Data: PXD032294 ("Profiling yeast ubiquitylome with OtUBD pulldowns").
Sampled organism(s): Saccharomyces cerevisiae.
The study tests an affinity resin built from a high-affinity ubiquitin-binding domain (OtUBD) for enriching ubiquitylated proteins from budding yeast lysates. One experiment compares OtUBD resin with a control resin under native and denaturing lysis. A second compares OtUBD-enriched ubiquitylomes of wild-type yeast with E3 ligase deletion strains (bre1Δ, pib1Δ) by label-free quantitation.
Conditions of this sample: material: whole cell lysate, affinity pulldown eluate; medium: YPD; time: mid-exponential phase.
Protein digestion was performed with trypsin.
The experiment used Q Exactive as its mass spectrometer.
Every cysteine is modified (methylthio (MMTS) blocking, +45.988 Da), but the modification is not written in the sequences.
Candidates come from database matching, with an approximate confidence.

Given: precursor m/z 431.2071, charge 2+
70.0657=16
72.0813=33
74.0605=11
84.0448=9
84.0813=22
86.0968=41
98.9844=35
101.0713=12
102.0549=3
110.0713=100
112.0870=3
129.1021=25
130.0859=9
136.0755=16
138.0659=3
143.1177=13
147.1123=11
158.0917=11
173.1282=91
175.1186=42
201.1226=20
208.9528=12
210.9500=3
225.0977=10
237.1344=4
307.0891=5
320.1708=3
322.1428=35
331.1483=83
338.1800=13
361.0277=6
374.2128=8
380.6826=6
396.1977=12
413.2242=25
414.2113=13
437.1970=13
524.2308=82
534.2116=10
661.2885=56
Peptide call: TVHSLCR
Probability correct: 0.99
Formula: C34H60N12O10S2
Calculated monoisotopic mass: 860.3997 Da
Error: -0.0 ppm
Matched intensity: 71%
Bonds covered: 5 of 6
Source protein: Multifunctional protein URA2 (URA2, P07259)
Location: 2073-2079
Protein's organism: Saccharomyces cerevisiae
Measured neutral mass: 860.400 Da
Labelled peaks: 72.0813 = imm V | 74.0605 = a_1 | 86.0968 = imm L/I | 110.0713 = imm H | 112.0870 = imm R-17 | 158.0917 = y_1-17 | 173.1282 = a_2 | 175.1186 = y_1 | 201.1226 = b_2 | 225.0977 = int(HS) | 237.1344 = int(VH) | 307.0891 = y_2-17 | 320.1708 = b_3-18 | 322.1428 = y_5-18^2+ | 331.1483 = y_5^2+ | 338.1800 = b_3 | 380.6826 = y_6^2+ | 437.1970 = y_3 | 524.2308 = y_4 | 661.2885 = y_5